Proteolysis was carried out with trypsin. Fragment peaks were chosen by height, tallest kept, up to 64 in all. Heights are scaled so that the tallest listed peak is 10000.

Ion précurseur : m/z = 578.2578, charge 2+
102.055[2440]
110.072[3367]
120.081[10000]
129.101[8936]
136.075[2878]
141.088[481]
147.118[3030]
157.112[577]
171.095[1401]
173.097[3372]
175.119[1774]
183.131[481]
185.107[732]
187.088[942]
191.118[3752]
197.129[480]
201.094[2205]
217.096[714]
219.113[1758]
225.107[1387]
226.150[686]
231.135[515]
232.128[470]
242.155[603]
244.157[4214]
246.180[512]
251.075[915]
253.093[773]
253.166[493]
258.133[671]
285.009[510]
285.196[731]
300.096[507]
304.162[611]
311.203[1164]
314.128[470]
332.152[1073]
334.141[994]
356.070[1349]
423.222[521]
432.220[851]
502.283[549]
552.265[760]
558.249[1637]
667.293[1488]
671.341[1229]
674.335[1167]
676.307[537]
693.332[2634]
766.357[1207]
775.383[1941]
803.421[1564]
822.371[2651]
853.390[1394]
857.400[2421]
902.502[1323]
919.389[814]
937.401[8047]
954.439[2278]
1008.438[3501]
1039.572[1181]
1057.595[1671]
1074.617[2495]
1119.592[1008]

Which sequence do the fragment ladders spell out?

A precursor at m/z 578.2578 with charge 2+ means a neutral mass of 1154.501 Da.

y ladder as read from the C-terminus, with water plus a proton (19.018) as the base:
y1 175.119: +156.101 = R
y2 304.162: +129.043 = E
y3 432.220: +128.058 = Q
y5 693.332: +261.112 = a gap that may be F + N (this step gives no order)
y6 822.371: +129.039 = E
y7 937.401: +115.030 = D
y8 1008.438: +71.037 = A
Gap between the last y ion and the whole peptide (MH+): 147.07 = F

Beginning at a proton (1.007), read the b ions from the N-terminus:
b2 219.113: +218.106 = a gap that may be A + F (this step gives no order)
b3 334.141: +115.028 = D

From these steps alone: FADE<gap 261.112>QER.

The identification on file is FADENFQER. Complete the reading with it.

261.112 Da is NF, whose residues add up to 261.111.
The peptide's calculated mass is 1154.499 Da.

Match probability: 0.99
Matched peaks: 175.119 y1, 304.162 y2, 432.220 y3, 693.332 y5, 822.371 y6, 937.401 y7, 1008.438 y8, 219.113 b2, 334.141 b3, 676.307 y5-NH3, 919.389 y7-H2O, 191.118 a2, 102.055 Imm-E, 120.081 Imm-F